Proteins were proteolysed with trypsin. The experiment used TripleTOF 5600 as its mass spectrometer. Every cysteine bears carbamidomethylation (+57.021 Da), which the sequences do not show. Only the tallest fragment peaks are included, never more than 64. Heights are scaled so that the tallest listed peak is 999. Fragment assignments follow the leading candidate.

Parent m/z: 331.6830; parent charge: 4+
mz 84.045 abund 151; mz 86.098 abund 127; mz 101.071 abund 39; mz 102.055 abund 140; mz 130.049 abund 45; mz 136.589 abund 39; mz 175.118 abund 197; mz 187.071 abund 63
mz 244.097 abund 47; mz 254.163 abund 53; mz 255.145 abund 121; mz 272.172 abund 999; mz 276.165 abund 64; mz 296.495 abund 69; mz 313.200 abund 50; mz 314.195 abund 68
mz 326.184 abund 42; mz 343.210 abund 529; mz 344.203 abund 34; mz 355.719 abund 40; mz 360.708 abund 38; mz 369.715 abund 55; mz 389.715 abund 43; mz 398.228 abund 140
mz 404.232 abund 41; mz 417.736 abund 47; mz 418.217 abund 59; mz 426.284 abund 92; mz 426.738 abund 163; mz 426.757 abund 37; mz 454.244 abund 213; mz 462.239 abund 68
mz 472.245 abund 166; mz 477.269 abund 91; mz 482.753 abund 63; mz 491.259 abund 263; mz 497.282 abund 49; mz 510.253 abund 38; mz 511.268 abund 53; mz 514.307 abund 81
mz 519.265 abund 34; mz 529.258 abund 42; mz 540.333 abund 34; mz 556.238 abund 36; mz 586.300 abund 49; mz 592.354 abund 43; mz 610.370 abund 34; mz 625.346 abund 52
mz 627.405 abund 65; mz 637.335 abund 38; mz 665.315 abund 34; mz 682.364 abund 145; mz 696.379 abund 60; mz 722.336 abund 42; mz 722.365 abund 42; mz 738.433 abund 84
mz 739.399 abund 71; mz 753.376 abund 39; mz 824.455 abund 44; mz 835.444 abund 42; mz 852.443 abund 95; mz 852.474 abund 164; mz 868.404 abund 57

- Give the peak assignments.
  84.045 -> immonium E-H2O; 86.098 -> immonium L/I; 101.071 -> immonium Q; 102.055 -> immonium E; 136.589 -> y2^2; 175.118 -> y1; 187.071 -> internal-GE; 254.163 -> y2-H2O; 255.145 -> y2-NH3; 272.172 -> y2; 313.200 -> internal-GVR; 326.184 -> y3-NH3; 343.210 -> y3; 360.708 -> b7-H2O^2; 369.715 -> b7^2; 389.715 -> b8-NH3^2; 398.228 -> b8^2; 417.736 -> b9-H2O^2; 418.217 -> b9-NH3^2; 426.284 -> b4; 426.738 -> b9^2; 454.244 -> y4-H2O; 472.245 -> y4; 482.753 -> b10-NH3^2; 491.259 -> b10^2; 511.268 -> y5-H2O; 519.265 -> y10-NH3^2; 556.238 -> internal-PSQGGE; 586.300 -> y6; 592.354 -> b6-H2O; 610.370 -> b6; 738.433 -> b7; 835.444 -> b9-NH3; 852.474 -> b9

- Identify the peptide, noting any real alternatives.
  LGVRPSQGGEAPR
Reliability: 99%
Other possibilities: -

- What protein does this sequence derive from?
  Fibronectin (FN1, P02751), residues 1117 to 1129.

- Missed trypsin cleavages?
  The peptide contains none.

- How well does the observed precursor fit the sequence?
  Referenced to the computed m/z of 331.6837, the error is -2.0 ppm.